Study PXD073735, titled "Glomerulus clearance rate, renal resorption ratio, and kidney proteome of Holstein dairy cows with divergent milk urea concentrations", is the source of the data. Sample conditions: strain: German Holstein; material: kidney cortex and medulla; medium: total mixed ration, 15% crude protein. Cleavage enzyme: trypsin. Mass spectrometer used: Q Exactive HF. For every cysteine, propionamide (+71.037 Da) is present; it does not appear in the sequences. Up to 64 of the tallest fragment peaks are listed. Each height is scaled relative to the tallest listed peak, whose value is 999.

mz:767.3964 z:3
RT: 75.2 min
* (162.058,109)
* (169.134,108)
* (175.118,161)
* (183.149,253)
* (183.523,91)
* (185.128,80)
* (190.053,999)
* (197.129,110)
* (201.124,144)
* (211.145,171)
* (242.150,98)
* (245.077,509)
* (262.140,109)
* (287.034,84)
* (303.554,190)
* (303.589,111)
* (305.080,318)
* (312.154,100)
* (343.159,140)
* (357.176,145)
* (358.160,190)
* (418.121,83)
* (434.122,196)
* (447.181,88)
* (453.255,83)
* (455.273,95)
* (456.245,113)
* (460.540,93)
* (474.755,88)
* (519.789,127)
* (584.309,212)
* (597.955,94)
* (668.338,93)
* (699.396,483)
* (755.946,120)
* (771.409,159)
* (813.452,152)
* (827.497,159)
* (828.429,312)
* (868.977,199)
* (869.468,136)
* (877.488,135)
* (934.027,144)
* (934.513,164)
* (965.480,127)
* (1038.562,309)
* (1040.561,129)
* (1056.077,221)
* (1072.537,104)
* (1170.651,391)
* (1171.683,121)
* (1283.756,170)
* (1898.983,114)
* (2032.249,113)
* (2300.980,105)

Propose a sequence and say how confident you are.
[Acetyl]-M[Oxidation]DELQDVQLTEIKPLLNDK
Confidence in the match: firm
Other possibilities: none close

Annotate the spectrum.
162.058 a1, 183.149 int PL-CO, 190.053 b1, 211.145 int PL, 242.150 int LQ, 245.077 int DE, 262.140 y2, 305.080 b2, 343.159 int QDV, 357.176 int LQD, 358.160 int DEL, 434.122 b3, 456.245 int LQDV, 699.396 y6, 755.946 y13 2+, 813.452 y14 2+, 827.497 y7, 868.977 y15-NH3 2+, 877.488 y15 2+, 934.027 y16 2+, 1283.756 y11

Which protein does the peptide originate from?
Protein NDRG3 (NDRG3, A7MB28), residues 1 to 19.

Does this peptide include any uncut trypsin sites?
None were missed.

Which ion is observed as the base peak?
The ion b1 accounts for m/z 190.053: the first residue (M), charge 1+.

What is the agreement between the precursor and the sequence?
m/z (calc) = 767.3945; error = +2.5 ppm.